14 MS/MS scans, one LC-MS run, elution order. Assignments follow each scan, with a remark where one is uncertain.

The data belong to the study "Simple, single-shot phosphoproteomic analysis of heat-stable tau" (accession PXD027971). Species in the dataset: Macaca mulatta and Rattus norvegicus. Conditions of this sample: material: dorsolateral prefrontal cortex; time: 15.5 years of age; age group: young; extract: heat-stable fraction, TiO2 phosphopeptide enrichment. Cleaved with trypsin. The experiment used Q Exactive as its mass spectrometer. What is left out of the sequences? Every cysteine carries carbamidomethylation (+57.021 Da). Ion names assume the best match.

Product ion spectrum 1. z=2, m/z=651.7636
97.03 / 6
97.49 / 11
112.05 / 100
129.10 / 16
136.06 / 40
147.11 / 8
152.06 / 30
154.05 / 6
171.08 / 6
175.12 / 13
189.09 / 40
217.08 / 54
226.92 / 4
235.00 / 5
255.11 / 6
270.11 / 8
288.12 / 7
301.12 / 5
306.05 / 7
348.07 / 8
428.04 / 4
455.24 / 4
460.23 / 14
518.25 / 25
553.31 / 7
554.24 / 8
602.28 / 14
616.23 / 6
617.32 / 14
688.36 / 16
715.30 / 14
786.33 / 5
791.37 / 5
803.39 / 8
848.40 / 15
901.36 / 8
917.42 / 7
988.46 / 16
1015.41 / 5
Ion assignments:
y1: 147.11
y5: 616.23
y6: 715.30
y7: 786.33
y8: 901.36
y9: 1015.41
b2: 217.08
b3: 288.12
y1-H2O: 129.10
y5-H3PO4: 518.25
y6-H3PO4: 617.32
y7-H3PO4: 688.36
y8-H3PO4: 803.39
y9-H3PO4: 917.42
y10-H3PO4: 988.46
b3-H2O: 270.11
a2: 189.09
Rank 1: SEANDAVNSS(+79.97)TK (45%) or SEANDAVNS(+79.97)STK (30%) or SEANDAVNSST(+79.97)K (25%)

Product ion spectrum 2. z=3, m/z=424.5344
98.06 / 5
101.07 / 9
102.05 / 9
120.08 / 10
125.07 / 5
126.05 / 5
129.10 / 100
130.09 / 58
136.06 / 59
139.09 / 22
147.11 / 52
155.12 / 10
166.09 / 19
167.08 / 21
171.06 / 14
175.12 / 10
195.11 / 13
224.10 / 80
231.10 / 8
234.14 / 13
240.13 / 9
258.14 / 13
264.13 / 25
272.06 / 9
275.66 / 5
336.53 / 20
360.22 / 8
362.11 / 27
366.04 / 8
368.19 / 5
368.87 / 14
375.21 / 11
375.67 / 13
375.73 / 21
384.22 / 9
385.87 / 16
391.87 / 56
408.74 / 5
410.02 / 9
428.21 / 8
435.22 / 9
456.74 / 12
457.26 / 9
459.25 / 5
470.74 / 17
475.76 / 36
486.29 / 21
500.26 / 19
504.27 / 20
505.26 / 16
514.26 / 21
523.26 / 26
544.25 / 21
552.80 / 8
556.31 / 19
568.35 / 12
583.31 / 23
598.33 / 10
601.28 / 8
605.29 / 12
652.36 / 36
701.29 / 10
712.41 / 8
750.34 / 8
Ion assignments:
y1: 147.11
y2: 234.14
y5: 459.25
y6: 556.31
y7: 712.41
y9²⁺: 475.76
y10²⁺: 504.27
y11²⁺: 552.80
y11³⁺: 368.87
y1-H2O: 129.10
y1-NH3: 130.09
b2-H3PO4: 167.08
b3-H3PO4: 224.10
b9-H3PO4²⁺: 435.22
b10-H3PO4²⁺: 470.74
b11-H3PO4²⁺: 514.26
parent-H3PO4³⁺: 391.87
Rank 1: S(+79.97)PGTHRPPGASK (99%)
Modifications: phosphorylation on S1; Formula: C50H83N18O19P

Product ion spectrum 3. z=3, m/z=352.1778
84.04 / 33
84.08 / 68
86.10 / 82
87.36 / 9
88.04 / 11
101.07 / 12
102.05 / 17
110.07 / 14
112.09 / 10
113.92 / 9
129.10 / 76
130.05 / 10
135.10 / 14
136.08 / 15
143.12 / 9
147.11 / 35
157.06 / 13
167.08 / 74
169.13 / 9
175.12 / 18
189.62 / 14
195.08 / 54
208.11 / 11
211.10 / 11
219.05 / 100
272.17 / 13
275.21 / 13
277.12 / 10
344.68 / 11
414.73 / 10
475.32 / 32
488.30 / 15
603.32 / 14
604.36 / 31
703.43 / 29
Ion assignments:
y1: 147.11
y2: 275.21
y4: 475.32
y5: 604.36
y6: 703.43
y1-H2O: 129.10
b2-H3PO4: 157.06
imm. E-H2O: 84.04
imm. K-NH3: 84.08
imm. L/I: 86.10
imm. E: 102.05
Rank 1: SS(+79.97)PVESLKK (65%) or S(+79.97)SPVESLKK (30%)

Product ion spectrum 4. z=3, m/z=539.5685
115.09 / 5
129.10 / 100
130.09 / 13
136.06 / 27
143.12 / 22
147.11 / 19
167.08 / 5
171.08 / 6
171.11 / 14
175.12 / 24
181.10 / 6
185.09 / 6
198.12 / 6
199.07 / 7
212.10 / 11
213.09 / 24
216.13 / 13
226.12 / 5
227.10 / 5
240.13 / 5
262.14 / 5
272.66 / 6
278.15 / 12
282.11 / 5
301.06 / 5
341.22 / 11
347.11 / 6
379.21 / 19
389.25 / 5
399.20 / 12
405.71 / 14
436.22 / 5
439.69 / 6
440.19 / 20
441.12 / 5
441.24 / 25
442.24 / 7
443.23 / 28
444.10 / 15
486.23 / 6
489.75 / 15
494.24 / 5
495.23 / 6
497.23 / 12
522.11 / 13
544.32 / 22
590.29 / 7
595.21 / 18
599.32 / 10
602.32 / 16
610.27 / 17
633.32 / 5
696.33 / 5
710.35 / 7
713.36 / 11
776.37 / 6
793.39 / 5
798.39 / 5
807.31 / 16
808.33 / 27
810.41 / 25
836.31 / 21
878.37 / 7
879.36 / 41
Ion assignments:
y1: 147.11
y2: 262.14
y3: 399.20
y4: 486.23
y5: 599.32
y6: 713.36
y7: 810.41
y7²⁺: 405.71
b2: 216.13
b5: 595.21
y1-H2O: 129.10
y1-NH3: 130.09
y6-NH3: 696.33
y7-NH3: 793.39
b2-H2O: 198.12
b5-H3PO4: 497.23
Rank 1: SKS(+79.97)PDPDPNLSHDK (90%) or S(+79.97)KSPDPDPNLSHDK (5%)
Modifications: phosphorylation on S3; Formula: C64H102N19O28P

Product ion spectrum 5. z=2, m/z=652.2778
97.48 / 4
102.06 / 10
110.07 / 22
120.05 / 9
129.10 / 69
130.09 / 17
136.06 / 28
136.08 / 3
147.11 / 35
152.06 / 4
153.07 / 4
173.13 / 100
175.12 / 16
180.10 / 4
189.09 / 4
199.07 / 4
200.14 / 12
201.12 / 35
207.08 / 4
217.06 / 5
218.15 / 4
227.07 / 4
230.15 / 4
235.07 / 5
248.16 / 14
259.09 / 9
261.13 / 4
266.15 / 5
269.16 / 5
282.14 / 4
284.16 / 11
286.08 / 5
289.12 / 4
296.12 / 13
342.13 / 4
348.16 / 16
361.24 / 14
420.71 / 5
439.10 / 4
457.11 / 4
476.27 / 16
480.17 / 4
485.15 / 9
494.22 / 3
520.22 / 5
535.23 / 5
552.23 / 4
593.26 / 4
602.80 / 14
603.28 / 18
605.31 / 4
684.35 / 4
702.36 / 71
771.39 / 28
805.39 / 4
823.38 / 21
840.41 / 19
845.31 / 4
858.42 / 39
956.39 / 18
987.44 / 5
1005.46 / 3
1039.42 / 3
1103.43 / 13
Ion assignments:
y1: 147.11
y2: 248.16
y3: 361.24
y4: 476.27
y5: 605.31
y6: 702.36
y8: 956.39
y9: 1103.43
b2: 201.12
b3: 348.16
y1-H2O: 129.10
y1-NH3: 130.09
y2-H2O: 230.15
y6-H2O: 684.35
y7-H3PO4: 771.39
y8-H3PO4: 858.42
y9-H3PO4: 1005.46
y9-CH4SO: 1039.42
b3-CH4SO: 284.16
a2: 173.13
parent-H3PO4²⁺: 603.28
internal-M(+15.99)S-CO: 207.08
internal-M(+15.99)S-H2O: 217.06
internal-M(+15.99)S: 235.07
internal-LM(+15.99): 261.13
internal-PED: 342.13
imm. E: 102.06
Rank 1: SLM(+15.99)SS(+79.97)PEDLTK (98%)
Modifications: oxidation on M3 and phosphorylation on S5; Formula: C50H87N12O24PS

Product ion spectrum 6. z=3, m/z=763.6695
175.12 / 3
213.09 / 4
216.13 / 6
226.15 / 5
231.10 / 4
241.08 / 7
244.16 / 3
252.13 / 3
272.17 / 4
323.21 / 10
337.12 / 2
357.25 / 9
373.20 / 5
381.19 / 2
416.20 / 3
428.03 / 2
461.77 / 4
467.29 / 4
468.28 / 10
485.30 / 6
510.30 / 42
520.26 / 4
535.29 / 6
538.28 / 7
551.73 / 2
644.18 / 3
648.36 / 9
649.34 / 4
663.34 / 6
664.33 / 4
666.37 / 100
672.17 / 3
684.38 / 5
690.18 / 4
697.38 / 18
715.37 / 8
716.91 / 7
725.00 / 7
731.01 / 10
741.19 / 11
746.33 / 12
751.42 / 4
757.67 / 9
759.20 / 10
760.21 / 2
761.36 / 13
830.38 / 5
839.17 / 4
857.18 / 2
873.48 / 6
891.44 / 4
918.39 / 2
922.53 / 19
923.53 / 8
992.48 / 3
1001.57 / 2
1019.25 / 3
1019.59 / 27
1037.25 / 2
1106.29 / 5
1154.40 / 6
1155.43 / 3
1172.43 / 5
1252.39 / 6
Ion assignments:
y8: 922.53
y8²⁺: 461.77
y9: 1019.59
y9²⁺: 510.30
y9-H2O: 1001.57
parent-H2O³⁺: 757.67
Rank 1: GPT(+79.97)GPAGECS(+79.97)VPPRSAFSAKR (40%)

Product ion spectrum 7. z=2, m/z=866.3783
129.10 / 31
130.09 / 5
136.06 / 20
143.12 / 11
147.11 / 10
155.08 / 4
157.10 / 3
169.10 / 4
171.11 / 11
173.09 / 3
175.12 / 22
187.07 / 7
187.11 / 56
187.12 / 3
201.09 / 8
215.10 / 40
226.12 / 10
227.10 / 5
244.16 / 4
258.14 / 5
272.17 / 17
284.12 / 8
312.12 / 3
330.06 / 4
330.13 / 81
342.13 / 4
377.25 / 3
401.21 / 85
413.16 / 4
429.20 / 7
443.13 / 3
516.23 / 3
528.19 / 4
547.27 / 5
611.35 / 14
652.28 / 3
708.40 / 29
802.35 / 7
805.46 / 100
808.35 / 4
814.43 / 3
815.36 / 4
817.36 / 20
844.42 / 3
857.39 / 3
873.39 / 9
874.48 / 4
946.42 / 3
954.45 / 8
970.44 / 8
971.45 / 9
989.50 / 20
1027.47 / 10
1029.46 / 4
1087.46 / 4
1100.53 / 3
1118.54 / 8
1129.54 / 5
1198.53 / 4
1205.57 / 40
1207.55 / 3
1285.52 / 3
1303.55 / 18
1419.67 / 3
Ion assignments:
y1: 175.12
y3: 401.21
y5: 611.35
y6: 708.40
y7: 805.46
y9: 1087.46
y11: 1303.55
y11²⁺: 652.28
b2: 215.10
b3: 330.13
b4: 429.20
b5: 516.23
y8-H3PO4: 874.48
y8-H2O: 954.45
y9-H3PO4: 989.50
y10-H3PO4: 1118.54
y10-H2O: 1198.53
y11-H3PO4: 1205.57
y13-H3PO4: 1419.67
b3-H2O: 312.12
a2: 187.11
internal-PE: 227.10
Rank 1: DVDVSEDS(+79.97)PPPLPER (99%)
Modifications: phosphorylation on S8; Formula: C70H111N18O31P

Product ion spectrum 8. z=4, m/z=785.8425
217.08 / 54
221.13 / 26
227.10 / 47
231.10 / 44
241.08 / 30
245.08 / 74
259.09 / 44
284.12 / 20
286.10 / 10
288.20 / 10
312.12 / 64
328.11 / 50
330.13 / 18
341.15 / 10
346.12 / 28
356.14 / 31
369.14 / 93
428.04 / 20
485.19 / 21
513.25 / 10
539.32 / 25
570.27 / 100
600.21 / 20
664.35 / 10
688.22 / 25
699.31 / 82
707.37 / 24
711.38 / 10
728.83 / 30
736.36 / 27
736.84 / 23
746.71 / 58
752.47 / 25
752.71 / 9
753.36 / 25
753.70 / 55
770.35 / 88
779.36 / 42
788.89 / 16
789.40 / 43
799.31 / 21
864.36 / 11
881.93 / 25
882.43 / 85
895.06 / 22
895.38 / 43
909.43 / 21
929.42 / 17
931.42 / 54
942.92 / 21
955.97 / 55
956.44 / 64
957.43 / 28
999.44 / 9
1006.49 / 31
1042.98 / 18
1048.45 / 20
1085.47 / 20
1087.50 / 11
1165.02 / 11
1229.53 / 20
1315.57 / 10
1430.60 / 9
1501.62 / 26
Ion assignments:
y5: 513.25
y6: 570.27
y7: 699.31
y8: 770.35
y9: 956.44
y10: 1085.47
y12: 1315.57
y13: 1430.60
y14: 1501.62
y18²⁺: 942.92
y25³⁺: 895.06
b2: 259.09
b3: 330.13
b2-H2O: 241.08
b3-H2O: 312.12
b4-H2O: 369.14
a2: 231.10
internal-DTE-H2O: 328.11
internal-DTE: 346.12
internal-PEE: 356.14
internal-PEEE: 485.19
internal-PEEED: 600.21
y25³⁺ isotope: 895.38
Rank 1: EEAGAPEEEDAQGPTKADTEEWAEGGGHSR (90%)
Modifications: none; Formula: C128H190N38O55

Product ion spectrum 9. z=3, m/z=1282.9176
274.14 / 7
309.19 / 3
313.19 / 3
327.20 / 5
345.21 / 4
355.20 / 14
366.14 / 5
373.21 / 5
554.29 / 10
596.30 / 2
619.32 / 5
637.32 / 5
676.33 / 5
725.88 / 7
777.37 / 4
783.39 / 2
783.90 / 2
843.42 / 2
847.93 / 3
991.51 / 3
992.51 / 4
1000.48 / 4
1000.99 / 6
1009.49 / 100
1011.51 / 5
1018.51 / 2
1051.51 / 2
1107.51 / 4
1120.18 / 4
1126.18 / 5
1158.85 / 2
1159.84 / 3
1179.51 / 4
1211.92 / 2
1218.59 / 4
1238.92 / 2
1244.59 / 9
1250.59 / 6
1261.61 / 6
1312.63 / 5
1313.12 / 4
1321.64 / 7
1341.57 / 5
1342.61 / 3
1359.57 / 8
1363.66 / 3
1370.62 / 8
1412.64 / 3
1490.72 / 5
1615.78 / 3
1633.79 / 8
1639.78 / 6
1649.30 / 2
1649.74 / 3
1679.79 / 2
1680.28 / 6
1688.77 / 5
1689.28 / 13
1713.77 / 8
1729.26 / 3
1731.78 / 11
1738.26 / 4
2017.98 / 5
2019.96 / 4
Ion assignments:
y6: 676.33
y7: 777.37
y9: 1018.51
y12²⁺: 725.88
y13²⁺: 783.39
y14²⁺: 847.93
y17: 2017.98
y17²⁺: 1009.49
y23²⁺: 1370.62
b3: 274.14
b4: 373.21
b11: 1107.51
y17-H2O²⁺: 1000.48
y17-NH3²⁺: 1000.99
y23-H3PO4²⁺: 1321.64
y24-NH3²⁺: 1412.64
y30-H3PO4²⁺: 1688.77
y30-NH3²⁺: 1729.26
b4-H2O: 355.20
b7-H3PO4: 596.30
b17-H3PO4: 1731.78
b31-H3PO4²⁺: 1679.79
a4: 345.21
internal-KTP-H2O: 309.19
internal-PSK: 313.19
internal-KTP: 327.20
y13²⁺ isotope: 783.90
y30-H3PO4²⁺ isotope: 1689.28
Rank 1: ATTVPGS(+79.97)PSKTPEEVST(+79.97)PPEEDRLYLQTPTSSER (50%) or ATTVPGSPSKT(+79.97)PEEVST(+79.97)PPEEDRLYLQTPTSSER (15%) or ATTVPGSPS(+79.97)KTPEEVST(+79.97)PPEEDRLYLQTPTSSER (10%) or ATTVPGS(+79.97)PSKTPEEVS(+79.97)TPPEEDRLYLQTPTSSER (10%)

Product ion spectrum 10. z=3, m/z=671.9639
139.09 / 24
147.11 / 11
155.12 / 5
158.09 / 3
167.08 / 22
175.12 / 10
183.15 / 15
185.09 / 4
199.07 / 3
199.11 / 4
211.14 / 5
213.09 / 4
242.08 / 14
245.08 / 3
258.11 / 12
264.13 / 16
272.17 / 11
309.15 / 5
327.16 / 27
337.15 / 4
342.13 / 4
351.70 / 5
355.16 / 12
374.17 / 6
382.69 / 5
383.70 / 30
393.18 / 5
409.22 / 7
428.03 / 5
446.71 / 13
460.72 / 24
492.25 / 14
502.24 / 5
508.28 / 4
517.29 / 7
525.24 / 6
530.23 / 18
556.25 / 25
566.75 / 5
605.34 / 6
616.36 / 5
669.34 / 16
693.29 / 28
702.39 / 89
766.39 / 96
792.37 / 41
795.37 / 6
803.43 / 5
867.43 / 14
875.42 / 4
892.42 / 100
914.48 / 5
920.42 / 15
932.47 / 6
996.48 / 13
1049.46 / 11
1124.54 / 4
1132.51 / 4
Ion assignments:
y1: 175.12
y3: 409.22
y4: 556.25
y5: 669.34
y6: 766.39
y6²⁺: 383.70
y7: 867.43
y8: 996.48
y9: 1124.54
y14²⁺: 875.42
y1-NH3: 158.09
y4-CH4SO: 492.25
y5-CH4SO: 605.34
y6-CH4SO: 702.39
y6-CH4SO²⁺: 351.70
y7-CH4SO: 803.43
b2-H3PO4: 167.08
b3-H3PO4: 264.13
b4-H3PO4: 393.18
b5-H3PO4: 530.23
b6-H3PO4: 693.29
b7-H3PO4: 792.37
b8-H3PO4: 920.42
b8-H3PO4²⁺: 460.72
b9-H3PO4: 1049.46
b9-H3PO4²⁺: 525.24
internal-PL-CO: 183.15
internal-TP: 199.11
internal-PL: 211.14
internal-QE: 258.11
Rank 1: S(+79.97)PPEHYVQETPLM(+15.99)FSR (99%)
Modifications: phosphorylation on S1 and oxidation on M13; Formula: C86H129N22O30PS

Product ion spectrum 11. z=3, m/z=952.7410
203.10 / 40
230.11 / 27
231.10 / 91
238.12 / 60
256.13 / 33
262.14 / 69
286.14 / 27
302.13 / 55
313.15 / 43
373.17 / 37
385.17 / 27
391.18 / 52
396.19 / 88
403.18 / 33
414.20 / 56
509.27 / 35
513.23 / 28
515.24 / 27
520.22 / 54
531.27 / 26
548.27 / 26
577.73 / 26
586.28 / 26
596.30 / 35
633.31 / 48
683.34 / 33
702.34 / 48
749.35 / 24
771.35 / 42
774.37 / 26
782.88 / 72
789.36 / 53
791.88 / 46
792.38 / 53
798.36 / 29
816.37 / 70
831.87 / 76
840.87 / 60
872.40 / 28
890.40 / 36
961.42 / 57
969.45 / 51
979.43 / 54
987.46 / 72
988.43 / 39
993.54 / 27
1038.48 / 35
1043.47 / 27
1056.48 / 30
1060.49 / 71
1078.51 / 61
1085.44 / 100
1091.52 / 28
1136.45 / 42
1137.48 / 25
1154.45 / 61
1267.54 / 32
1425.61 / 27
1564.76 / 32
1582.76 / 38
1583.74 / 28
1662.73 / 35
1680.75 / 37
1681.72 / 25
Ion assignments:
y2: 262.14
y3: 391.18
y4: 520.22
y5: 633.31
y9: 1085.44
b2: 231.10
b3: 302.13
b4: 403.18
b8: 816.37
b9: 979.43
b10: 1078.51
y3-H2O: 373.17
y7-H3PO4: 789.36
y9-H3PO4: 987.46
y10-H3PO4: 1154.45
y10-H3PO4²⁺: 577.73
y11-H3PO4: 1267.54
y13-H3PO4: 1425.61
y16-H3PO4: 1680.75
y16-H3PO4²⁺: 840.87
b4-H2O: 385.17
b5-H2O: 513.23
b7-H2O: 683.34
b8-H2O: 798.36
b9-H2O: 961.42
b10-H2O: 1060.49
a2: 203.10
internal-TQ: 230.11
internal-PSA-H2O: 238.12
internal-PSA: 256.13
internal-GLD: 286.14
internal-PSAG: 313.15
internal-QGLD: 414.20
Rank 1: TEATQGLDYVPSAGTIS(+79.97)PTSS(+79.97)LEEDK (60%) or TEATQGLDYVPSAGTIS(+79.97)PTS(+79.97)SLEEDK (35%)

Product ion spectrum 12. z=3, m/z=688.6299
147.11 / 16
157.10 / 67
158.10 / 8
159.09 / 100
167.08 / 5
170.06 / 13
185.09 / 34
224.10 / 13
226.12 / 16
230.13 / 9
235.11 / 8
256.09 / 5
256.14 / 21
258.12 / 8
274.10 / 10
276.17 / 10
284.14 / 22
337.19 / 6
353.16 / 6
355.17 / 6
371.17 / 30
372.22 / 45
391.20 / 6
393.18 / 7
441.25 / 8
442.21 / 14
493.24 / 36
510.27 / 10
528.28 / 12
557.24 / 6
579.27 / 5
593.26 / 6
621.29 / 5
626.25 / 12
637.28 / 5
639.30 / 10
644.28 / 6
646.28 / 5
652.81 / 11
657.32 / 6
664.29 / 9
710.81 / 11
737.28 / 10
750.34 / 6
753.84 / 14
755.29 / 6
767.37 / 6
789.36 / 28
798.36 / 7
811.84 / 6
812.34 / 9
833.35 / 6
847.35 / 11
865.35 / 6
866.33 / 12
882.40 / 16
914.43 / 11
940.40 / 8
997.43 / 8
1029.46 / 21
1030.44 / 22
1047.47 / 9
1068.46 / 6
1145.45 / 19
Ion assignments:
y1: 147.11
y3: 372.22
y5: 626.25
y6: 755.29
y8: 1030.44
y9: 1145.45
y10²⁺: 637.28
y11²⁺: 710.81
y13²⁺: 811.84
y14²⁺: 847.35
y15²⁺: 940.40
b2: 185.09
b3: 371.17
b4: 442.21
y4-H3PO4: 441.25
y5-H3PO4: 528.28
y6-H3PO4: 657.32
y6-H2O: 737.28
y7-H2O: 865.35
y7-NH3: 866.33
y9-H3PO4: 1047.47
y14-H3PO4²⁺: 798.36
b2-H2O: 167.08
b3-H2O: 353.16
b11-H2O²⁺: 646.28
a2: 157.10
internal-PQ: 226.12
internal-WA-CO: 230.13
internal-ASD-H2O: 256.09
internal-PW-CO: 256.14
internal-WA: 258.12
internal-ASD: 274.10
internal-FK: 276.17
internal-PW: 284.14
internal-PWA: 355.17
internal-DFK: 391.20
internal-PWASD: 557.24
imm. W: 159.09
a2 isotope: 158.10
y13²⁺ isotope: 812.34
Rank 1: SPWASDFKDFQESS(+79.97)PQK (95%)
Modifications: phosphorylation on S14; Formula: C89H127N22O33P

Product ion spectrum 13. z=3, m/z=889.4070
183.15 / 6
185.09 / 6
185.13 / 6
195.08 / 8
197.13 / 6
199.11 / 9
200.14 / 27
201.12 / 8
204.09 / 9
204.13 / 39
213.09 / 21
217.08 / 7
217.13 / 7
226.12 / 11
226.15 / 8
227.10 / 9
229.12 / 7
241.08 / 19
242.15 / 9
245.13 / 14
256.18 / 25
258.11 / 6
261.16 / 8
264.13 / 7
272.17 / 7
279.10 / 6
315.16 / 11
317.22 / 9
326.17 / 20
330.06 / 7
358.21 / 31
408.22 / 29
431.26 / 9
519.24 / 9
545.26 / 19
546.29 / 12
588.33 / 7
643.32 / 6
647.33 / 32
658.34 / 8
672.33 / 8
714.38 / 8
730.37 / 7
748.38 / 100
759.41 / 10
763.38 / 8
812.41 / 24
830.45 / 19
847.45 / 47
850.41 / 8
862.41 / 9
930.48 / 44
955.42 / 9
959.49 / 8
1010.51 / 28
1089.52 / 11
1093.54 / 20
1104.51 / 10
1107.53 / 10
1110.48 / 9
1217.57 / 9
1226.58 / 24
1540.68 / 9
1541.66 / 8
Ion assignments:
y2: 204.13
y3: 317.22
y4: 431.26
y5: 546.29
y6: 647.33
y7: 748.38
y8: 847.45
y9: 1010.51
y11: 1226.58
b7: 759.41
b8: 830.45
b14: 1541.66
y6-H2O²⁺: 315.16
y7-H2O: 730.37
y10-H2O: 1107.53
b6-NH3: 643.32
internal-VAA: 242.15
internal-PFL: 358.21
Rank 1: TSNPFLVAAQDS(+79.97)ETDYVTTDNLGK (60%) or TS(+79.97)NPFLVAAQDSETDYVTTDNLGK (20%) or T(+79.97)SNPFLVAAQDSETDYVTTDNLGK (10%)

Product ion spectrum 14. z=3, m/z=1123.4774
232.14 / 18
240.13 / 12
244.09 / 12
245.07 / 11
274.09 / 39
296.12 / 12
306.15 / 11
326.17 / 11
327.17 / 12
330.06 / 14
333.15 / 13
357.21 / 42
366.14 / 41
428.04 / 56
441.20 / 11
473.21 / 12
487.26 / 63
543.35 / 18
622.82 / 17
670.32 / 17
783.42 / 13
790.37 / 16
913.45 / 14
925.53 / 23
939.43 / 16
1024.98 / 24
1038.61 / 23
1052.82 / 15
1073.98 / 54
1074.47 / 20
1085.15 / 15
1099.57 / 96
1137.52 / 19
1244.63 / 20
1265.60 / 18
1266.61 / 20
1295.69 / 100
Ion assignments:
y2: 232.14
y7: 790.37
y10: 1099.57
y12: 1295.69
b3: 333.15
b6: 670.32
b7: 783.42
Rank 1: AFNLHSLSS(+79.97)ES(+79.97)EDETEHPVPVILSNEDGR (20%) or AFNLHSLS(+79.97)SES(+79.97)EDETEHPVPVILSNEDGR (15%) or AFNLHSLS(+79.97)S(+79.97)ESEDETEHPVPVILSNEDGR (15%) or AFNLHSLSSES(+79.97)EDET(+79.97)EHPVPVILSNEDGR (10%)